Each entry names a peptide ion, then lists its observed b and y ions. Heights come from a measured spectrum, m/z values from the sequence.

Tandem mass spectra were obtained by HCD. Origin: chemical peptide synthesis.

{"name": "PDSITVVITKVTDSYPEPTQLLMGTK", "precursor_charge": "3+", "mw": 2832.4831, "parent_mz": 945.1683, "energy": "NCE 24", "data": [[213.087, 0.133, "b2"], [300.119, 0.267, "b3"], [305.182, 0.067, "y3"], [413.203, 0.200, "b4"], [494.778, 0.200, "y9^2"], [514.251, 0.133, "b5"], [607.826, 0.733, "y11^2"], [613.319, 0.267, "b6"], [685.382, 0.133, "b13^2"], [712.388, 0.267, "b7"], [810.430, 0.133, "b15^2"], [825.472, 0.133, "b8"], [890.445, 0.067, "y16^2"], [988.550, 0.467, "y9"], [1117.592, 0.067, "y10"], [1214.645, 1.000, "y11"], [1369.757, 0.133, "b13"], [1619.853, 0.133, "b15"]]}

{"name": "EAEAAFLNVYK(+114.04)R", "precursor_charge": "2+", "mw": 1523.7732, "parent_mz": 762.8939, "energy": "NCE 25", "data": [[175.119, 0.160, "y1"], [201.087, 0.220, "b2"], [330.130, 0.220, "b3"], [401.167, 0.190, "b4"], [417.257, 0.140, "y2"], [453.761, 0.010, "y6^2"], [472.204, 0.320, "b5"], [527.296, 0.050, "y7^2"], [562.814, 0.050, "y8^2"], [580.320, 0.430, "y3"], [598.333, 0.100, "y9^2"], [619.272, 0.230, "b6"], [662.854, 0.140, "y10^2"], [679.389, 0.230, "y4"], [698.373, 0.050, "y11^2"], [732.356, 0.140, "b7"], [793.432, 0.910, "y5"], [846.399, 0.050, "b8"], [906.516, 0.800, "y6"], [945.468, 0.090, "b9"], [1053.584, 1.000, "y7"], [1108.531, 0.020, "b10"], [1124.621, 0.480, "y8"], [1195.658, 0.220, "y9"], [1324.701, 0.050, "y10"], [1350.669, 0.040, "b11"]]}

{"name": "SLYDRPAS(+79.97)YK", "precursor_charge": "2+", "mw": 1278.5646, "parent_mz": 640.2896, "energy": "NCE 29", "data": [[147.113, 0.700, "y1"], [201.123, 1.000, "b2"], [310.176, 0.410, "y2"], [364.187, 0.110, "b3"], [479.214, 0.270, "b4"], [635.315, 0.480, "b5"], [645.264, 0.180, "y5"], [801.365, 0.150, "y6"], [803.405, 0.250, "b7"], [916.392, 0.090, "y7"], [1079.456, 0.170, "y8"]]}

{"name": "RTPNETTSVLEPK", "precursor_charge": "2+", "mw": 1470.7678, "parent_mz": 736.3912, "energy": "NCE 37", "data": [[147.113, 0.180, "y1"], [244.166, 1.000, "y2"], [258.156, 0.030, "b2"], [350.175, 0.030, "b6^2"], [373.208, 0.030, "y3"], [469.252, 0.020, "b4"], [486.292, 0.030, "y4"], [598.294, 0.070, "b5"], [699.342, 0.030, "b6"], [800.390, 0.030, "b7"], [887.422, 0.170, "b8"], [986.490, 0.270, "b9"], [1099.574, 0.190, "b10"], [1228.617, 0.540, "b11"]]}